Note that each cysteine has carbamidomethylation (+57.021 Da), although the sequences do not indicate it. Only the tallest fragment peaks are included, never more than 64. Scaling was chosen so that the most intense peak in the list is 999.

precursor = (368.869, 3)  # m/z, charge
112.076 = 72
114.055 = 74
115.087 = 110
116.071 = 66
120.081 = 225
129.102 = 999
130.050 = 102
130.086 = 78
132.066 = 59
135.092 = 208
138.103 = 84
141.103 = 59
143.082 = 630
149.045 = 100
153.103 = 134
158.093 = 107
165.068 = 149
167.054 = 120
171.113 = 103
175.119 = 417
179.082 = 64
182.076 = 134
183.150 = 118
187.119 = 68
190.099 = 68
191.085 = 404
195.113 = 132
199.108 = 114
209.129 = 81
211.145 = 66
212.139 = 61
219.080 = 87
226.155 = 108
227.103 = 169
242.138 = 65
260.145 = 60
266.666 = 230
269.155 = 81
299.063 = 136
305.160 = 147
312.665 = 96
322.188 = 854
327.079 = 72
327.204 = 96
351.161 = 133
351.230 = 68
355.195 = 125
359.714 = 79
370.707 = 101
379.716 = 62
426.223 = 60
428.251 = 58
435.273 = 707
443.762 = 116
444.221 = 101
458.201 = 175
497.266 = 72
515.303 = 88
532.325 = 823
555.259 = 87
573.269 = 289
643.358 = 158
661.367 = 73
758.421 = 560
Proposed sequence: SMKPEPLFR
Probability correct: 99%
PTMs: none
Elemental formula: C50H81N13O13S
Explained intensity: 54%
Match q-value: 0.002
From protein: Microtubule-associated protein 1B (MAP1B, P46821)
Taxon: Homo sapiens
Neutral mass: 1103.585 Da
Stretches of unproven order: S1-M2
Peak identities: [(175.119, "y1"), (322.188, "y2"), (435.273, "y3"), (532.325, "y4"), (266.666, "y4^2"), (661.367, "y5"), (758.421, "y6"), (379.716, "y6^2"), (443.762, "y7^2"), (219.080, "b2"), (573.269, "b5"), (158.093, "y1-NH3"), (305.160, "y2-NH3"), (515.303, "y4-NH3"), (643.358, "y5-H2O"), (370.707, "y6-H2O^2"), (555.259, "b5-H2O"), (191.085, "a2"), (183.150, "int(PL-CO)"), (199.108, "int(PE-CO)"), (211.145, "int(PL)"), (226.155, "int(KP)"), (227.103, "int(PE)"), (260.145, "int(MK)"), (120.081, "F immonium")]

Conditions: Species: Homo sapiens. Experimental condition: strain: BT245; material: cells; genotype: H3K27M mutant (parental); health: diffuse midline glioma, H3K27-altered; treatment: untreated; medium: tumour stem medium; extract: HLA class I immunoprecipitation (W6/32). These are peptides measured without any protease digest. Which instrument and fragmentation? Orbitrap Exploris 480 and HCD.